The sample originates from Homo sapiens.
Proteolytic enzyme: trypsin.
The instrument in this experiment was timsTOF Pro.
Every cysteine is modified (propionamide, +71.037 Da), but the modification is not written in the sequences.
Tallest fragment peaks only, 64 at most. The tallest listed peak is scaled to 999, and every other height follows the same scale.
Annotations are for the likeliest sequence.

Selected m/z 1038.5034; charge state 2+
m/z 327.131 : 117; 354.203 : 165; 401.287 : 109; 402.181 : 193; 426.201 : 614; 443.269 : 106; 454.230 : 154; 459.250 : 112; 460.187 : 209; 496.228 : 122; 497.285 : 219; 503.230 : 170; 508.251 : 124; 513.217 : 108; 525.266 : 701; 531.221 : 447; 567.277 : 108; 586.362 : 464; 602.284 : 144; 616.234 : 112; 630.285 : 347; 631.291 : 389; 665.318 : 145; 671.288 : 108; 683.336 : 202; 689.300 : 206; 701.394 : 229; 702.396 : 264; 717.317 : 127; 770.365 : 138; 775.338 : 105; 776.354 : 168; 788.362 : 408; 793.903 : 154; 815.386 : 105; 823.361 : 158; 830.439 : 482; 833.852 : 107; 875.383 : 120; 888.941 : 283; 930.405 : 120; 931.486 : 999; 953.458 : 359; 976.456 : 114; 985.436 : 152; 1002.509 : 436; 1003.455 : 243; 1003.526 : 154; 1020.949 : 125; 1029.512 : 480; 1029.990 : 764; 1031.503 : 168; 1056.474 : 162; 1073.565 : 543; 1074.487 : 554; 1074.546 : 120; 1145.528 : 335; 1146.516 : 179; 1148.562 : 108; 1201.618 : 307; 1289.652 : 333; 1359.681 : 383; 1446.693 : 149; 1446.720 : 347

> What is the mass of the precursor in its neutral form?
(m/z − 1.00728) × 2 = 2074.992 Da.

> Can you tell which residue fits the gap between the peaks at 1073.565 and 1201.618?
For a gap of 128.053, the match is glutamine (Q), with residue mass 128.059.

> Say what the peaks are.
y3 +LLR = 401.29; y5 +GQ = 586.36; y6 +D = 701.39; y7 +E = 830.44; y8 +T = 931.49; y9 +A = 1002.51; y10 +A = 1073.57; y11 +Q = 1201.62; y13 +AS = 1359.68; y14 +S = 1446.72; y17++ +GCV = 888.94; y18++ +E = 953.46; b5 = 531.22; b6 +V = 630.29; b7 +S = 717.32; b8 +A = 788.36; b9 +S = 875.38; b10 +Q = 1003.46; b11 +A = 1074.49; b12 +A = 1145.53; b5-H2O = 513.22; b8-H2O = 770.37; b10-H2O = 985.44; b11-H2O = 1056.47; a5 = 503.23; precursor-H2O++ = 1029.51; precursor-NH3++ = 1029.99; VEGC internal = 460.19

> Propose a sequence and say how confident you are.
{"AVEGCVSASQAATEDGQLLR": "99%"}

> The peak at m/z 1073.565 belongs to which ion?
The peak at m/z 1073.565 is the ion y10, which here means the last 10 residues (AATEDGQLLR), charge 1+.

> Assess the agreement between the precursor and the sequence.
Compared with the calculated m/z (1038.5049), the error amounts to -1.5 ppm.